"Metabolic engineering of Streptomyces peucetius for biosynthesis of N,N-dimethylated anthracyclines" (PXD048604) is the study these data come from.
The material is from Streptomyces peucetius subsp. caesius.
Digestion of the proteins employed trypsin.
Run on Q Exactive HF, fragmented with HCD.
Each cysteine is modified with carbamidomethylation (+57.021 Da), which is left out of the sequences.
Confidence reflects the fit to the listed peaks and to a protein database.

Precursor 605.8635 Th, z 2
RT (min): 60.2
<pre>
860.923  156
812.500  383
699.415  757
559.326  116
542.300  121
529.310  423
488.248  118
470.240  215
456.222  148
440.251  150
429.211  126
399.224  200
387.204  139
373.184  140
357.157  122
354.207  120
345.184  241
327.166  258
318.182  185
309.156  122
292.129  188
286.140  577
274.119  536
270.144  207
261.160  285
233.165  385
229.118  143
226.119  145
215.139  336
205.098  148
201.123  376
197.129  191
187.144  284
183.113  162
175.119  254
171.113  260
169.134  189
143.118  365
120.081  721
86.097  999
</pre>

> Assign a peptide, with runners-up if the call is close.
GIDLLGLPVGTR
Estimated confidence: 0.99

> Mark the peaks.
y1 175.12 | y5 529.31 | y7 699.42 | y8 812.50 | b2 171.11 | b3 286.14 | b4 399.22 | a2 143.12 | L/I immonium 86.10

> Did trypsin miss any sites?
None present.